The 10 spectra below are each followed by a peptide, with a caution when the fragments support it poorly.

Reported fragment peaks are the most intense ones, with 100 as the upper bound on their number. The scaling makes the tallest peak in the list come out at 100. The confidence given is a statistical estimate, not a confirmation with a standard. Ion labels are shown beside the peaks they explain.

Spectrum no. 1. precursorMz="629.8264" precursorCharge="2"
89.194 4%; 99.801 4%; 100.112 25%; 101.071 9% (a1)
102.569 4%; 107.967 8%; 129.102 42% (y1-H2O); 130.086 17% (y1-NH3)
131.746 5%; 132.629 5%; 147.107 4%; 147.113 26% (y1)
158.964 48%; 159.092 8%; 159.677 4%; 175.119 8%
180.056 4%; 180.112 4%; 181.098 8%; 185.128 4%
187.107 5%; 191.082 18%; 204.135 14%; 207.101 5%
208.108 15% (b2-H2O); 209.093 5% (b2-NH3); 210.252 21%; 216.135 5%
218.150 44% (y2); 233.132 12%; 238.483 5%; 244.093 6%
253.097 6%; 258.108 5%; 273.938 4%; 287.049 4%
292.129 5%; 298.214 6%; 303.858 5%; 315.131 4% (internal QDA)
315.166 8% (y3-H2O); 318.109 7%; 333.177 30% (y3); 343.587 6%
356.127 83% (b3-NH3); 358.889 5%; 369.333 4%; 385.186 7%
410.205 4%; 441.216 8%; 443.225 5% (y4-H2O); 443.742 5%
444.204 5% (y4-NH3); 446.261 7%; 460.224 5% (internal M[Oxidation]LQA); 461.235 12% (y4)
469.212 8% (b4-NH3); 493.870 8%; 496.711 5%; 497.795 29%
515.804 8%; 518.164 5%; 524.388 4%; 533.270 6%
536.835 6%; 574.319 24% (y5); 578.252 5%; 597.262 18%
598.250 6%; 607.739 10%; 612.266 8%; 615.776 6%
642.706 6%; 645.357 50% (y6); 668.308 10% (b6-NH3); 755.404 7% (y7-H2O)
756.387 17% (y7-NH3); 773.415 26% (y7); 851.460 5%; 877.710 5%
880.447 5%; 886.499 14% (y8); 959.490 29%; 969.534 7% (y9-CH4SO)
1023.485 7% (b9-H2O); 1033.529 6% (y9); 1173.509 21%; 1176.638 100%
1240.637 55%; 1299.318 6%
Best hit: QPM[Oxidation]LQALQDAK, 0.99
Precursor mass error: -0.4 ppm; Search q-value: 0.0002; Species: Nitrososphaera viennensis

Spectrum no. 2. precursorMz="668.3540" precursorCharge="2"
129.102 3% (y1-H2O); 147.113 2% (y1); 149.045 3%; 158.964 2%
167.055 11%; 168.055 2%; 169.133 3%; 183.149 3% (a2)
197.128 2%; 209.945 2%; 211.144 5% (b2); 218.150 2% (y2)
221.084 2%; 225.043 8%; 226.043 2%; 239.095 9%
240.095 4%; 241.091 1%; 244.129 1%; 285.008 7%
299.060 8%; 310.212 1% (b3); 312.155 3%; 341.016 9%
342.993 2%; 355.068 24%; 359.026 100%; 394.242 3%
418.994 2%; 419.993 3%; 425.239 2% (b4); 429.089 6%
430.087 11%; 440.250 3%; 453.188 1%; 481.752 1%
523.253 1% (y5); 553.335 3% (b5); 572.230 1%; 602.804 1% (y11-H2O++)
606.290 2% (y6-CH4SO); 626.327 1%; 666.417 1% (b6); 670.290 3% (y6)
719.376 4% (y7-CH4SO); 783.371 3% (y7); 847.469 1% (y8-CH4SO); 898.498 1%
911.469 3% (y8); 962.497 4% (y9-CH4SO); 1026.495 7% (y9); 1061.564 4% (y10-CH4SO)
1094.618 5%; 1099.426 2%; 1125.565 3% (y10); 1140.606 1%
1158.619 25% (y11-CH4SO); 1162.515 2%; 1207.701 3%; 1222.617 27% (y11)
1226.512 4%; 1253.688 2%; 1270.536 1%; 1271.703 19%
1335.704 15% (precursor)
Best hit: IPVDKIM[Oxidation]ASM[Oxidation]AK, 0.99
Precursor mass error: -0.3 ppm; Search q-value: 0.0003; Species: Nitrososphaera viennensis

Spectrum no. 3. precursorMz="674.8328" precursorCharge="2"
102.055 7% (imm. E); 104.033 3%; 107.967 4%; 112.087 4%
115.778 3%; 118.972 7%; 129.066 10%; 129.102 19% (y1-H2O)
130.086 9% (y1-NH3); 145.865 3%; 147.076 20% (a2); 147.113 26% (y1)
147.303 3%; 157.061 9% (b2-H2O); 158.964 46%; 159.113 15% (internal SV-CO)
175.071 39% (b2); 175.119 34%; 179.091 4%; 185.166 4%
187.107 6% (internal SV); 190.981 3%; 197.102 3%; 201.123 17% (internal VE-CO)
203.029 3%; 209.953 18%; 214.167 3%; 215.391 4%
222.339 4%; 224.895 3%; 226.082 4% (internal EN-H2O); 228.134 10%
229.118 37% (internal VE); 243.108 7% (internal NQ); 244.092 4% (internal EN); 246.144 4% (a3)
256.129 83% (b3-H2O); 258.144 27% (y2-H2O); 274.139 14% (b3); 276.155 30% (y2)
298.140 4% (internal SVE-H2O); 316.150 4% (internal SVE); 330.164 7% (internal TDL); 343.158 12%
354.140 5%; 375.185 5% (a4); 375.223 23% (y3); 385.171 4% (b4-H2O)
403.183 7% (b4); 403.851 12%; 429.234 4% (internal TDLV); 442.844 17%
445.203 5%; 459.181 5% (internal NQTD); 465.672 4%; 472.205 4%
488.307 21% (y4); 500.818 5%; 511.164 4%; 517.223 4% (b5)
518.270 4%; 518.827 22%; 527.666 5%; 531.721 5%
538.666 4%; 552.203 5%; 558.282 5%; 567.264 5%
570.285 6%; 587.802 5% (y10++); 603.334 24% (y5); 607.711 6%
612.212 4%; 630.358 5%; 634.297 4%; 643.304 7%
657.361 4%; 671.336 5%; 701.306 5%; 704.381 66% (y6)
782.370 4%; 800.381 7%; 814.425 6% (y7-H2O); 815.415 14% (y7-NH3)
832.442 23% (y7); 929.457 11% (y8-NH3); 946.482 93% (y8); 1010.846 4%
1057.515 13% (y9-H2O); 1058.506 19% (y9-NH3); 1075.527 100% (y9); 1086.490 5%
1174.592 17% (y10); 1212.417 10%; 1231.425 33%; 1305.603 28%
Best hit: SSVENQTDLVEK, 0.99
Precursor mass error: -0.5 ppm; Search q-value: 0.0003; Species: Nitrososphaera viennensis

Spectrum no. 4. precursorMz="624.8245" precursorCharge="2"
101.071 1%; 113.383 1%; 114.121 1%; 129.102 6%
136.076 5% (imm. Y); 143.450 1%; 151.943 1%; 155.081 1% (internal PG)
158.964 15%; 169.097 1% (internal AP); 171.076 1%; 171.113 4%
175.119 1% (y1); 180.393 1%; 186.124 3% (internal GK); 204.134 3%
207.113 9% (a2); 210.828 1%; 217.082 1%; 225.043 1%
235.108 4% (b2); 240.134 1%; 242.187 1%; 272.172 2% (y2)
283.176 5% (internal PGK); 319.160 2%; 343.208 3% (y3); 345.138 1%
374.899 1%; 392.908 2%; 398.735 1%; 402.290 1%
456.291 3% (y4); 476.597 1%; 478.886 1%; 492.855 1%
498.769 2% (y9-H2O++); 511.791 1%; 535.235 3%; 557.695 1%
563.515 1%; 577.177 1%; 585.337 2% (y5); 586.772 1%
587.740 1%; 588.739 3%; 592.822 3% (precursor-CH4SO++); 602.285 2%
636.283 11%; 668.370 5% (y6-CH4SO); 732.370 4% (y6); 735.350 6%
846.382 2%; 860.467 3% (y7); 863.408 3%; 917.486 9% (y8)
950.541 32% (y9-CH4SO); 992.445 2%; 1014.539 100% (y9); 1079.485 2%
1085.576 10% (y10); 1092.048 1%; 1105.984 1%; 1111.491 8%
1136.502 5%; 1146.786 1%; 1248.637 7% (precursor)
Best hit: YAPGKM[Oxidation]ELAPR, 0.99
Precursor mass error: +1.0 ppm; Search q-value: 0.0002; Species: Nitrososphaera viennensis

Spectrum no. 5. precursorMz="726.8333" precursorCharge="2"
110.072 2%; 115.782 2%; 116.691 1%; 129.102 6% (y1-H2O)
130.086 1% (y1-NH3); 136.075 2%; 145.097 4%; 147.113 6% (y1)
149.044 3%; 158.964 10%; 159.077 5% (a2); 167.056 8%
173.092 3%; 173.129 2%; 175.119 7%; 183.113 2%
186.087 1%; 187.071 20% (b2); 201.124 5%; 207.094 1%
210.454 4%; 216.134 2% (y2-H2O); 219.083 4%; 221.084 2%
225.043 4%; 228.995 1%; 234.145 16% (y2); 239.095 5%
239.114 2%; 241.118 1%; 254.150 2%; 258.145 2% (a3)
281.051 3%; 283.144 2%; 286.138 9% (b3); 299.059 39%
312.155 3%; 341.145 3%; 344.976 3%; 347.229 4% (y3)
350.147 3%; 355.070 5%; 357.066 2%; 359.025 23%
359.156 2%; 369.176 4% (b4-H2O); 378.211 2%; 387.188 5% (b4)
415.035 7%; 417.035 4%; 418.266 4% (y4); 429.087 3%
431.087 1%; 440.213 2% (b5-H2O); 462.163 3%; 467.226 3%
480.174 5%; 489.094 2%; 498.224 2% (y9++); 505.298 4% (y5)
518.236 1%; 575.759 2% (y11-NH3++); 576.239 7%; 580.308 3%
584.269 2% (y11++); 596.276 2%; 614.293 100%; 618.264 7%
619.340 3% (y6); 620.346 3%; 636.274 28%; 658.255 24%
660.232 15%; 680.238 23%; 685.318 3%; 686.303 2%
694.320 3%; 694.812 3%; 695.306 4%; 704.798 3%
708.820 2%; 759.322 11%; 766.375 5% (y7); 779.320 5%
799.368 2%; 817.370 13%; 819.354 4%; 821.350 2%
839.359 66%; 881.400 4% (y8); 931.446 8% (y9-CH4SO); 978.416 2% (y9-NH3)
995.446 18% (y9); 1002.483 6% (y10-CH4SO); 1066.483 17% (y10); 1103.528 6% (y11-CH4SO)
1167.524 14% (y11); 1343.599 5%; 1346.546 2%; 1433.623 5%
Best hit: GEVTANDM[Oxidation]NSAISK, 0.99
Precursor mass error: -2.9 ppm; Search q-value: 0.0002; Species: Nitrososphaera viennensis

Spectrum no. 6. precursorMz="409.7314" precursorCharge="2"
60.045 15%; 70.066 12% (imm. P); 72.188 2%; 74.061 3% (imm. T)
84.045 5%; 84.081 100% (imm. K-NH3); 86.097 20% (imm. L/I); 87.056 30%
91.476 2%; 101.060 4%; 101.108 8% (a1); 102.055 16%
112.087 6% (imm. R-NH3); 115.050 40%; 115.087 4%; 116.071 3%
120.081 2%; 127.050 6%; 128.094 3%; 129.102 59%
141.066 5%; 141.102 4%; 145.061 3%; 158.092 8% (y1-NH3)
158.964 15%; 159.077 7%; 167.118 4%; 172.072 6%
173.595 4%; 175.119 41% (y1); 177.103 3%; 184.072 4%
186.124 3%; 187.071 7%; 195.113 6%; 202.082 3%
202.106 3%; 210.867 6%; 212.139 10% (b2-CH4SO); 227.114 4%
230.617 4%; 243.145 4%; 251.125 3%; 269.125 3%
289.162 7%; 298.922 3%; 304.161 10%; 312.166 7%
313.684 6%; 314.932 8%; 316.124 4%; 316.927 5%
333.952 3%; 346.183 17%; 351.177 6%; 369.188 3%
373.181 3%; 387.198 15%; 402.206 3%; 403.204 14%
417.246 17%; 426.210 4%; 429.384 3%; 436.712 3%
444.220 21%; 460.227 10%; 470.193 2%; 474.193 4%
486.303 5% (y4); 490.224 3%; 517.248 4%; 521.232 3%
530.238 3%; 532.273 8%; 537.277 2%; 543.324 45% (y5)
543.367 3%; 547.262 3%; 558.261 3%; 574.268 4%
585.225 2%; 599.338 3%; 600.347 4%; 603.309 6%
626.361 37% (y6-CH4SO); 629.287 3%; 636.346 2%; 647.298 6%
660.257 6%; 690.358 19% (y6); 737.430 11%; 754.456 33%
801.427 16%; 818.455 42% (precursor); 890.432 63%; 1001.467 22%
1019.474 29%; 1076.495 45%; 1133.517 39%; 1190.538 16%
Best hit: KM[Oxidation]GPTIR, 0.90
Precursor mass error: +0.3 ppm; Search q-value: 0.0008; Species: Nitrososphaera viennensis

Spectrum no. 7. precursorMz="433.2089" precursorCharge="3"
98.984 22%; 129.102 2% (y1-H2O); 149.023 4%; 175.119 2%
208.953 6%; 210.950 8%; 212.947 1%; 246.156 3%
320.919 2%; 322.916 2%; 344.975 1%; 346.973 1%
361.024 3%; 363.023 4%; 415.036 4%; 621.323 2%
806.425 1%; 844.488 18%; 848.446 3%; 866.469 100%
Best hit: KDPSGTM[Oxidation]AIM[Oxidation]SK, 0.60

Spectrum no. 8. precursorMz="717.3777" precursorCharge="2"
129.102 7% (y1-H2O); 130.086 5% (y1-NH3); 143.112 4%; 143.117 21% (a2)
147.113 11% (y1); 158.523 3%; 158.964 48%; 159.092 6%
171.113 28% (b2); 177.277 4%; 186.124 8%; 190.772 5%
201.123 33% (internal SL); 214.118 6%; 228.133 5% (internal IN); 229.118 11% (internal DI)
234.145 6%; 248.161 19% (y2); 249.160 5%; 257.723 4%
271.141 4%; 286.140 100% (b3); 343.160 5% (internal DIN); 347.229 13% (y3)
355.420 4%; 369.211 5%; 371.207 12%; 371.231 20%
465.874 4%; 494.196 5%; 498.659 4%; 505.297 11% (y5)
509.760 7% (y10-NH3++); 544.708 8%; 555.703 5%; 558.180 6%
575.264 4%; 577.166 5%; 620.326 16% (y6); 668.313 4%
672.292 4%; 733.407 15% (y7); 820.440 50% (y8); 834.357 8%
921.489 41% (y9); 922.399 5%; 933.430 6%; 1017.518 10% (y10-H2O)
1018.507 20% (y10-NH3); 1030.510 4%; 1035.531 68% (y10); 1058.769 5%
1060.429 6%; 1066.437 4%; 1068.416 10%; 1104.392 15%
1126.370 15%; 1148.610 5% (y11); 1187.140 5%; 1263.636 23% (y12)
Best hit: VADINTSLDSAVTK, 0.99
Precursor mass error: -0.1 ppm; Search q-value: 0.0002; Species: Nitrososphaera viennensis

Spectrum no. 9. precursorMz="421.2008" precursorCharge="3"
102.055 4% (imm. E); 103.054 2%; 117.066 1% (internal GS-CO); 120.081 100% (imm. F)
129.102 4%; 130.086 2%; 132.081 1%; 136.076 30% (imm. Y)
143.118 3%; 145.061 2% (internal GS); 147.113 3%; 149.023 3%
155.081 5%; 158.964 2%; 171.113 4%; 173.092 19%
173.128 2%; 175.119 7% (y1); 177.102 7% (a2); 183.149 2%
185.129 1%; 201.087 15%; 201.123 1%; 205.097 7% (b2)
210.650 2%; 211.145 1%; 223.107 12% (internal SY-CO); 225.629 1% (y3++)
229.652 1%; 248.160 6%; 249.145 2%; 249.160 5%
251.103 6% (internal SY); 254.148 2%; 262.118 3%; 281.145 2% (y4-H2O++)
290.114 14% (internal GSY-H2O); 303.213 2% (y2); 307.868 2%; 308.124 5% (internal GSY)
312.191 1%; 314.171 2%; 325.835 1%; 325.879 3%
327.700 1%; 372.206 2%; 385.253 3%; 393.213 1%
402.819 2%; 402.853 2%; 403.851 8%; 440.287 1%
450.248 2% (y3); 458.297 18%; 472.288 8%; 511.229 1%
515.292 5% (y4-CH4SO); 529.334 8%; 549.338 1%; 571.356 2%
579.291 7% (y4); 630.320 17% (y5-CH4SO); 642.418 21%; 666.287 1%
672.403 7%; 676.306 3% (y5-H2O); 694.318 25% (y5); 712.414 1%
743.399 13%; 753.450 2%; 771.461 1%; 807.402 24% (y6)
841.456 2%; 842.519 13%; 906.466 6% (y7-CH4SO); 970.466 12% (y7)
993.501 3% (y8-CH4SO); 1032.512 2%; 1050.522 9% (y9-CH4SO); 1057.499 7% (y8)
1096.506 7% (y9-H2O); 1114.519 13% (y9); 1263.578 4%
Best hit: FGSYLDEM[Oxidation]KR, 0.99
Precursor mass error: -0.2 ppm; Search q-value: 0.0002; Species: Nitrososphaera viennensis

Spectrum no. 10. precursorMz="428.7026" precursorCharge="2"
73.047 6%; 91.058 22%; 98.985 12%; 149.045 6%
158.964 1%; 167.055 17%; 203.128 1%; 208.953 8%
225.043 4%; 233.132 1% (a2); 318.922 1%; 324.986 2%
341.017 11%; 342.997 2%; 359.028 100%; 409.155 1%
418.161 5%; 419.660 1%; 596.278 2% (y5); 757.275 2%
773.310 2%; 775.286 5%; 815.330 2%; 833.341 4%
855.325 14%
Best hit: M[Oxidation]ISYGNR, 0.60

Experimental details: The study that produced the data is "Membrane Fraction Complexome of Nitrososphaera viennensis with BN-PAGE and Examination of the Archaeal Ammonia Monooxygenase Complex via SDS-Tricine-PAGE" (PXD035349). Organism(s): Nitrososphaera viennensis EN76. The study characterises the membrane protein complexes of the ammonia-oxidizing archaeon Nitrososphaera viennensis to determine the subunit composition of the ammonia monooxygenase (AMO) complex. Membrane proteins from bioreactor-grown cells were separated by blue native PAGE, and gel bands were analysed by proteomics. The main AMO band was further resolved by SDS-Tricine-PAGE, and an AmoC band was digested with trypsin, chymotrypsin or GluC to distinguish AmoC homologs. Protein cleavage by trypsin. The spectra were recorded on Q Exactive HF. The peak lists were processed by MaxQuant, which moves fragments of known charge to their 1+ m/z.